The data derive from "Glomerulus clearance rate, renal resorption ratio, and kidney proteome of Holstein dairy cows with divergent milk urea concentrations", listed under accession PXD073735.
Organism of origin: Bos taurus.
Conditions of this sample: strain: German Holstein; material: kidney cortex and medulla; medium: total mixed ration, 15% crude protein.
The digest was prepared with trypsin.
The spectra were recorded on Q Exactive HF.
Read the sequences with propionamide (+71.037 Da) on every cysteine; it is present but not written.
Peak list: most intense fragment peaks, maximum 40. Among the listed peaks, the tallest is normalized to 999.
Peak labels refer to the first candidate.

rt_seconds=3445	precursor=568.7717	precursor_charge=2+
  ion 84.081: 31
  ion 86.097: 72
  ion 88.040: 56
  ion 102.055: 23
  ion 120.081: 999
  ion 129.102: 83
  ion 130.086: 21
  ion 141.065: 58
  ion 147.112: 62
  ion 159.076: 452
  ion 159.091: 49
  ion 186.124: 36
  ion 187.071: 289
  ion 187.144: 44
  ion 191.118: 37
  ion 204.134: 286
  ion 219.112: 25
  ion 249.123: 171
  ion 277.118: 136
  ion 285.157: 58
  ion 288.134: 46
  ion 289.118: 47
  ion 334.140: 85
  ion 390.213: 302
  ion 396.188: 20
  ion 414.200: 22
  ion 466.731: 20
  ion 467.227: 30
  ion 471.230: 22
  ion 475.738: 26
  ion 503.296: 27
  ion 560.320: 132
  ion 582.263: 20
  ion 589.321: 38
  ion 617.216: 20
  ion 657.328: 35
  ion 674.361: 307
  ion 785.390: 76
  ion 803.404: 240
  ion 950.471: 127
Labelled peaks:
imm. K-NH3	84.081
imm. L/I	86.097
a1	88.040
imm. E	102.055
imm. F	120.081
y1-H2O	129.102
y1-NH3	130.086
y1	147.112
a2	159.076
imm. W	159.091
y2-H2O	186.124
b2	187.071
AF-CO internal	191.118
y2	204.134
AF internal	219.112
FE-CO internal	249.123
FE internal	277.118
NGL internal	285.157
b3	334.140
y3	390.213
ENGL internal	414.200
y8-H2O²⁺	466.731
y8-NH3²⁺	467.227
y8²⁺	475.738
y4	503.296
y5	560.320
b6-NH3	617.216
y6-NH3	657.328
y6	674.361
y7-H2O	785.390
y7	803.404
y8	950.471
Peptide matches:
#1 DAFENGLWGK, secure, 99%
Modifications: none | Chemical formula: C52H73N13O16 | Monoisotopic mass: 1135.5298 Da | Precursor error: -0.9 ppm | Cleavages seen: 8 of 9 | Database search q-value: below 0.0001 | Source protein: 10-formyltetrahydrofolate dehydrogenase (ALDH1L1, E1BMG9) | Location: 470-479 | Taxon: Bos taurus | Neutral mass: 1135.529 Da | Order taken from the database: D1-A2